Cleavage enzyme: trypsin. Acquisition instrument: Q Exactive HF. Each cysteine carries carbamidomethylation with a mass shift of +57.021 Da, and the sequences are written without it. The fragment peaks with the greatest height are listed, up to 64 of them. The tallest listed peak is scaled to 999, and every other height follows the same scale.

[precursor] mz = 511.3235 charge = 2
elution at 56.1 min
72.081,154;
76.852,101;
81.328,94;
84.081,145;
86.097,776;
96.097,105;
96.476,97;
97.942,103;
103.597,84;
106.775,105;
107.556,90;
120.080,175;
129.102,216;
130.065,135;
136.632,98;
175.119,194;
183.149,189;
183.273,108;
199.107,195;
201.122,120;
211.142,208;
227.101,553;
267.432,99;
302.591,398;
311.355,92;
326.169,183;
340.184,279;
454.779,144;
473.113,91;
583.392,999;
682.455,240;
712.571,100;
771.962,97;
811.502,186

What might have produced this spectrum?
LPEVPIVVR (prob. 99%)

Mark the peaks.
Imm-V	72.081
Imm-L/I	86.097
y1	175.119
a2	183.149
internal-PE-CO	199.107
b2	211.142
internal-PE	227.101
internal-PEV	326.169
b3	340.184
y8²⁺	454.779
y5	583.392
y6	682.455
y7	811.502

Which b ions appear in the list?
b2 and b3.

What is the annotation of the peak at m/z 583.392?
The peak at m/z 583.392 comes from y5, that is, the last 5 residues (PIVVR), charge 1+.

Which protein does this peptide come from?
ATP-dependent DNA helicase CHL1 (ASPBRDRAFT_51127, A0A1L9V387), residues 936 to 944.